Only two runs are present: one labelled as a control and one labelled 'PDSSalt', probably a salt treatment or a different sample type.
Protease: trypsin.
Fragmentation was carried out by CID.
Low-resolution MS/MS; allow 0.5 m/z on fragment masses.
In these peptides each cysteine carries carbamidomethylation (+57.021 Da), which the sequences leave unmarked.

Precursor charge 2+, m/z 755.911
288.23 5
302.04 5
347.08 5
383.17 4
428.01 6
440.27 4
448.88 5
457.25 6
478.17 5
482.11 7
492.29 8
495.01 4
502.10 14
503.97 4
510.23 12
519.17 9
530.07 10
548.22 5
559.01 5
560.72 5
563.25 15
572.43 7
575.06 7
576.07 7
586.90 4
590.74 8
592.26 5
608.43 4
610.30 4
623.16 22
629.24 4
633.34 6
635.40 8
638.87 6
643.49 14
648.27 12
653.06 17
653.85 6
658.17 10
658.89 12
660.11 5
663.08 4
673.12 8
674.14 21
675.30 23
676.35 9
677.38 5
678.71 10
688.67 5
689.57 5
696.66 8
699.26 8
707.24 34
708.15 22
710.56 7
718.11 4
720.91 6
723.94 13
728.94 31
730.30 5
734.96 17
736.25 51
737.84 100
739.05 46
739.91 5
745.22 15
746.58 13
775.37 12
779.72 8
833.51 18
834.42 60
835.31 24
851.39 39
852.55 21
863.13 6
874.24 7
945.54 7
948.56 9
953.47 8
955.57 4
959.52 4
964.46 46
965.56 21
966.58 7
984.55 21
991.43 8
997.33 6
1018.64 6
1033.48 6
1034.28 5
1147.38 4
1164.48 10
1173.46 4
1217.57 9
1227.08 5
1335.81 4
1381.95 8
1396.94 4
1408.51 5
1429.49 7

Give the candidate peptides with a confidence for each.
1. LGDNFLDLLYSIK [0.99]

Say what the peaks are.
y7-NH3 at 834.42, y6 at 736.25, y8 at 964.46, y7 at 851.39, y7-NH3+i at 835.31, y5 at 623.16, y8+i at 965.56, y7+i at 852.55, prec-H2O(2+) at 746.58, y4 at 510.23, b7 at 775.37, b5-NH3 at 530.07, b10 at 1164.48, a5 at 519.17, y3 at 347.08, b10-NH3 at 1147.38, b4-NH3 at 383.17

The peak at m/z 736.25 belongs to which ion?
For m/z 736.25, the assignment is y6: the last 6 residues (LLYSIK), charge 1+.

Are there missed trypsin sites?
None.

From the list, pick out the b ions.
b7 and b10.

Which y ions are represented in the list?
y3, y4, y5, y6, y7 and y8.